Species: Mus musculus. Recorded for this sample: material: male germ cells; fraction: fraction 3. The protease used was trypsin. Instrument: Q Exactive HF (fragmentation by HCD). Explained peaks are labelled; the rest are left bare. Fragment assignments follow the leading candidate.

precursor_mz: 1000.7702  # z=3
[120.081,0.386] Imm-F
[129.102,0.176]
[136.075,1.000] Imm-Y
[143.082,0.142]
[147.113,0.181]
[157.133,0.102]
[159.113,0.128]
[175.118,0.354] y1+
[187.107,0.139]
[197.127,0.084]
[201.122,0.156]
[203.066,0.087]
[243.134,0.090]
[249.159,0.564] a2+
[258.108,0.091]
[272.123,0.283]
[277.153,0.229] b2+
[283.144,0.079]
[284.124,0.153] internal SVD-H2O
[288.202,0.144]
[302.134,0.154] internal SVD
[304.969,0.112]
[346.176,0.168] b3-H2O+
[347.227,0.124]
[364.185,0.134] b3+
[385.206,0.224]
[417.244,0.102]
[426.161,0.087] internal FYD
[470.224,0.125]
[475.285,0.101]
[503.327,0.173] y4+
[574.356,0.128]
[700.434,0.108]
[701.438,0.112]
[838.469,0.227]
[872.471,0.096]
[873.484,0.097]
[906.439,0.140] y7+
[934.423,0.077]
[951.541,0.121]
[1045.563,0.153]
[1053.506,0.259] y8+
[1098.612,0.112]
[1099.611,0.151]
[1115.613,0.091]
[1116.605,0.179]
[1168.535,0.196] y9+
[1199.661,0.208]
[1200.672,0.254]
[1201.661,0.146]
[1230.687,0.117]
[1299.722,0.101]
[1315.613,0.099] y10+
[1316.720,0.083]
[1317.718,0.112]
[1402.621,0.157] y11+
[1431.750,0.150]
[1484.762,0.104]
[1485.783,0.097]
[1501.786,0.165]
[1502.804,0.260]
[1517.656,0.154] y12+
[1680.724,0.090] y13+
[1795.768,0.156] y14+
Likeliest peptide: LYSVDSVMFYDYDSFDFC[+57.0215]QDSLKR
Confidence: confident, 99%
Modifications: carbamidomethylation on C18 | Chemical formula: C135H190N30O44S2 | Calculated monoisotopic mass: 2999.2994 Da | Precursor mass error: -3.5 ppm | Intensity explained: 43% | Backbone bonds with an ion: 12 of 23 | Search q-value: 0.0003 | Protein match: Transmembrane 9 superfamily member (Tm9sf5, A2AFI6) | Taxon: Mus musculus | Order not shown by the fragments: L1-Y2, V4-Y10, C18-D20, S21-K23
Likely interfering peptide: QELEQHSVDTASTSDAVTFITYVQSLK (3+, m/z 999.83): y1+ 147.113, b2+ 258.108, y3+ 347.227, y4+ 475.285, y5+ 574.356, y8+ 951.541, y9+ 1098.612, y10+ 1199.661